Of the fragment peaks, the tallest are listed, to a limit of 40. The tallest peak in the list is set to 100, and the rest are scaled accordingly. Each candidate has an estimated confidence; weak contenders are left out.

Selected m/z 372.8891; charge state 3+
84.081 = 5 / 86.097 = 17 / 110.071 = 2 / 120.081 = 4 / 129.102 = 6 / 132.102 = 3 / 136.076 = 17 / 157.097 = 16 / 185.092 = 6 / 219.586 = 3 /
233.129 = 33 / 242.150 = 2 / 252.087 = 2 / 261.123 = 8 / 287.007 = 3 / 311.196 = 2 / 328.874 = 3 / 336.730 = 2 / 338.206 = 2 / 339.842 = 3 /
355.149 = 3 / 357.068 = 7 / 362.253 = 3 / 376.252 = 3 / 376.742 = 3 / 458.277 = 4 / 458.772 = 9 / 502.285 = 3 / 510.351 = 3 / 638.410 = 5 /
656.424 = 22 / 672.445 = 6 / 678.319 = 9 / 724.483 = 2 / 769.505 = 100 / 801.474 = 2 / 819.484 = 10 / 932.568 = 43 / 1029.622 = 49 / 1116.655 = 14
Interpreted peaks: y1 +I 132.102, y5 672.445, y5++ 336.730, y6 +P 769.505, y7 +Y 932.568, y8 +P 1029.622, b2 +SP 185.092, y2-H2O 242.150, y6-NH3++ 376.742, y7-NH3++ 458.277, a2 157.097, parent 1116.655, int PY-CO 233.129, int PY 261.123, int PKRK 510.351, int PKRKQ 638.410, imm(K-NH3) 84.081, imm(L/I) 86.097, imm(Y) 136.076
Best candidate: SPYPKRKQI, 99%
Mods: none
Chemical formula: C51H85N15O13
Precursor error: +0.3 ppm
Intensity explained: 76%
Bond coverage: 5 of 8
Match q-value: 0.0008
Protein: Poly [ADP-ribose] polymerase tankyrase-2 (TNKS2, Q9H2K2)
Residues: 374-382
Protein's organism: Homo sapiens

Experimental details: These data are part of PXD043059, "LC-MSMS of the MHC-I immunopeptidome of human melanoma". The sample was obtained from Homo sapiens. Which protease was used? None; the peptides were measured undigested. Which instrument? orbitrap.